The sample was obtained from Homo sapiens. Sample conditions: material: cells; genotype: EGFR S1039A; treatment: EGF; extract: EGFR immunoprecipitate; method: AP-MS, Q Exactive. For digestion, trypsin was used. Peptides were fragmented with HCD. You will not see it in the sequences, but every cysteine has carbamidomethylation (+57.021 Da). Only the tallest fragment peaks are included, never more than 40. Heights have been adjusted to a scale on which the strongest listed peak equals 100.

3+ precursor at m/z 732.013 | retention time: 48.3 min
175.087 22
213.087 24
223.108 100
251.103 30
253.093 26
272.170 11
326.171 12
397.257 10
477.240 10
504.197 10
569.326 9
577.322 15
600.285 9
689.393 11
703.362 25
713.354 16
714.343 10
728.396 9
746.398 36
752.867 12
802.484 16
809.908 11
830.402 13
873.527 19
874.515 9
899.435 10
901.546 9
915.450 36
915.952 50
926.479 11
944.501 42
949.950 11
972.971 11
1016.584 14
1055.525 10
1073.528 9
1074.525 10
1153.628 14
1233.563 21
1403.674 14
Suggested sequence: SYNPDLTGLCEPTPHDHIK (very high)
Theoretical neutral mass: 2193.0161 Da; Share of listed intensity explained: 58%; Taxon: Homo sapiens; Measured neutral mass: 2193.017 Da
Ions assigned: 213.087 = internal-PD; 223.108 = a2; 251.103 = b2; 253.093 = internal-HD; 326.171 = internal-PDL; 397.257 = y3; 746.398 = y6; 752.867 = y13^2+; 915.450 = y16^2+; 915.952 = y16^2+ M+1; 926.479 = y8-H2O; 944.501 = y8; 1055.525 = y9-H2O; 1233.563 = y10; 1403.674 = y12